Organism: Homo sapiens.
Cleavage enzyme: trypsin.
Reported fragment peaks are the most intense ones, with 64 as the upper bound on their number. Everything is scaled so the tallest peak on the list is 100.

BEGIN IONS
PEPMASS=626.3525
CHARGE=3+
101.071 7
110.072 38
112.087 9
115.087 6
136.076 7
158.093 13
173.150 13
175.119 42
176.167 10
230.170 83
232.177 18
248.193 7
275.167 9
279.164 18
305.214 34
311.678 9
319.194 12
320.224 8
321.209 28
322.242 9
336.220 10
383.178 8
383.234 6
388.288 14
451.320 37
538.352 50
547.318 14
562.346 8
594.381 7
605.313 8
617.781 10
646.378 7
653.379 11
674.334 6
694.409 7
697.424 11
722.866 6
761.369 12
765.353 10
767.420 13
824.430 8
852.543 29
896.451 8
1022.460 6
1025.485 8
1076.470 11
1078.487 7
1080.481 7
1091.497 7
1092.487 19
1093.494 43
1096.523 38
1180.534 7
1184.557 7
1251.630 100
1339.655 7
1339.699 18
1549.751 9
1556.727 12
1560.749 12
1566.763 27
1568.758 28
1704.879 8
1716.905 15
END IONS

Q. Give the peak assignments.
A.
451.320 y1
538.352 y2
653.379 y3
767.420 y4
852.543 b2
1339.699 b6
305.214 whole tag

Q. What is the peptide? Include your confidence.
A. {"(+304.21)-K(+304.21)DEENDSK(+304.21)": "99%"}

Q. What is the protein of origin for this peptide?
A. Cytoplasmic dynein 1 intermediate chain 2 (DYNC1I2, Q13409), residues 195 to 202.

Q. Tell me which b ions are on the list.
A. b2 and b6.

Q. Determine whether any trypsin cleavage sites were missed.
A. Count: 1. Location: after K1.

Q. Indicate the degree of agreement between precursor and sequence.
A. theoretical_mz=626.3526; error=-0.2 ppm.